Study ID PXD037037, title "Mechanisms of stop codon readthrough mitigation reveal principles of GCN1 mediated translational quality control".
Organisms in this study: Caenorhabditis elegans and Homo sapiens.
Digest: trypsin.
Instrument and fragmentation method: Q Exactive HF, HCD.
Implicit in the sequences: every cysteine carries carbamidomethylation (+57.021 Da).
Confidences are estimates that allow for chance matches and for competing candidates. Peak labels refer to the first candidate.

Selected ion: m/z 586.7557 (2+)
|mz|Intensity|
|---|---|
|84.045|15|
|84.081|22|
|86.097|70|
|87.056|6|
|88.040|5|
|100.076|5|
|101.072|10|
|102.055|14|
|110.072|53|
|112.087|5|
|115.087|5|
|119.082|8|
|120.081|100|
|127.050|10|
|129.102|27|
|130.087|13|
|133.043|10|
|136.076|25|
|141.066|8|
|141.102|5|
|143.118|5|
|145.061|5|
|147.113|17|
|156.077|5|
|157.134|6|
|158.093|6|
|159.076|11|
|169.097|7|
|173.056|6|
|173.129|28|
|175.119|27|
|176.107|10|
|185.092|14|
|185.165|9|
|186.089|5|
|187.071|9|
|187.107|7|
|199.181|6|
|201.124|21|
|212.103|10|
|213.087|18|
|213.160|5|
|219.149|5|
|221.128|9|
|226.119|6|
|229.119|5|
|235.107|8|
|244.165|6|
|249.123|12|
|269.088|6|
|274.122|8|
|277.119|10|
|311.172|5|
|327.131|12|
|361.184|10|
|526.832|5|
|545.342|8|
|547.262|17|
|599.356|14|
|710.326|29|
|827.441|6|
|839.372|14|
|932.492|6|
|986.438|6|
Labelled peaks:
175.119: y1 +R
361.184: y3 +GE
547.262: y4 +W
710.326: y5 +Y
839.372: y6 +E
986.438: y7 +F
187.071: b2 +AD
158.093: y1-NH3
159.076: a2
84.045: Imm-E-H2O
88.040: Imm-D
102.055: Imm-E
112.087: Imm-R-NH3
120.081: Imm-F
136.076: Imm-Y
First choice: ADFEYWGER (99%)
Modified residues: none; Molecular formula: C54H69N13O17; Calculated mass: 1171.4934 Da; Precursor mass error: +2.9 ppm; Intensity explained: 34%; Backbone bonds with an ion: 6 of 8; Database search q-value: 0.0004